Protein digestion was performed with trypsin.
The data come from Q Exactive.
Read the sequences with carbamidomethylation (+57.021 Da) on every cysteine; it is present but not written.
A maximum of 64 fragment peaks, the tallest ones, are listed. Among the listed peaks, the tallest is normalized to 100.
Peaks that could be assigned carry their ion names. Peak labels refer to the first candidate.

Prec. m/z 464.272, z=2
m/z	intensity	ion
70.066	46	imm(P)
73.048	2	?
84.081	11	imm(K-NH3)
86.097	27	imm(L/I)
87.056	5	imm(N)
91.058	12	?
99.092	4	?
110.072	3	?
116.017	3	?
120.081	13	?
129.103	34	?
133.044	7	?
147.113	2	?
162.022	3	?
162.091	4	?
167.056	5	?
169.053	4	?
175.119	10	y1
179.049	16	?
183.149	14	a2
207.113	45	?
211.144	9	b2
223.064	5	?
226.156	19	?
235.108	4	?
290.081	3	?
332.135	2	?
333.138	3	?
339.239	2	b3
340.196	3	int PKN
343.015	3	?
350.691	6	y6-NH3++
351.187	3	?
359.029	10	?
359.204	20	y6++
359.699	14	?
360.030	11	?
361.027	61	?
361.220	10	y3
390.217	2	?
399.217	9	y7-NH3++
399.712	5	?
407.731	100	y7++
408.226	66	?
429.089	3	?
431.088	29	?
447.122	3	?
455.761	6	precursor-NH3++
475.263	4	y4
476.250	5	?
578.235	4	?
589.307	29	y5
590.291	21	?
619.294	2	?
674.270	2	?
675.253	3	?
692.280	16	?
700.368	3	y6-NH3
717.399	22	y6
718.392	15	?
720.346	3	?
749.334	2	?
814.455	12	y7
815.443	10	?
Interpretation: LPKNNSVR (99%)
Mods: none
Matched intensity: 42%
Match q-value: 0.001